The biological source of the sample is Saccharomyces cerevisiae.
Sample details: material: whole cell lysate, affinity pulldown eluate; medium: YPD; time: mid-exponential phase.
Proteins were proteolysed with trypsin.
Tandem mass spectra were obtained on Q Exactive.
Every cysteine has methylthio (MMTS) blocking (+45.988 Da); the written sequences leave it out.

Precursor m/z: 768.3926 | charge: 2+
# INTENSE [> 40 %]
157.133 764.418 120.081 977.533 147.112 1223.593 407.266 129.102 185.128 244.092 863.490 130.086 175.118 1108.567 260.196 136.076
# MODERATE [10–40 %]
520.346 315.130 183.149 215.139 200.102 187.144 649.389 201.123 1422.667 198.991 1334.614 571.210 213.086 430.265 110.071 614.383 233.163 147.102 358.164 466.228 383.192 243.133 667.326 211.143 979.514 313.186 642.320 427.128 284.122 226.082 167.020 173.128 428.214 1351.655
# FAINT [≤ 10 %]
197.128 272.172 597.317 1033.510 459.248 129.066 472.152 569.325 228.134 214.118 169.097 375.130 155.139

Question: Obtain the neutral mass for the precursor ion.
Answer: Result 1534.771 Da; calc: (m/z − 1.00728) × 2.

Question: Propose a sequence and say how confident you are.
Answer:
1) LAQDMNVDEIFLK, probability 99%

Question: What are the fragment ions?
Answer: 120.081 -> imm F | 129.102 -> y1-18 | 130.086 -> y1-17 | 147.112 -> y1 | 157.133 -> a2 | 185.128 -> b2 | 200.102 -> internal-AQ | 214.118 -> internal-NV | 215.139 -> internal-EI-28 | 243.133 -> internal-EI | 244.092 -> internal-QD | 260.196 -> y2 | 313.186 -> b3 | 315.130 -> internal-AQD | 375.130 -> internal-QDM | 407.266 -> y3 | 428.214 -> b4 | 520.346 -> y4 | 649.389 -> y5 | 667.326 -> y11-18^2+ | 764.418 -> y6 | 863.490 -> y7 | 977.533 -> y8 | 1108.567 -> y9 | 1223.593 -> y10 | 1334.614 -> y11-17 | 1351.655 -> y11

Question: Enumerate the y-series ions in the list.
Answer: y1, y2, y3, y4, y5, y6, y7, y8, y9, y10 and y11.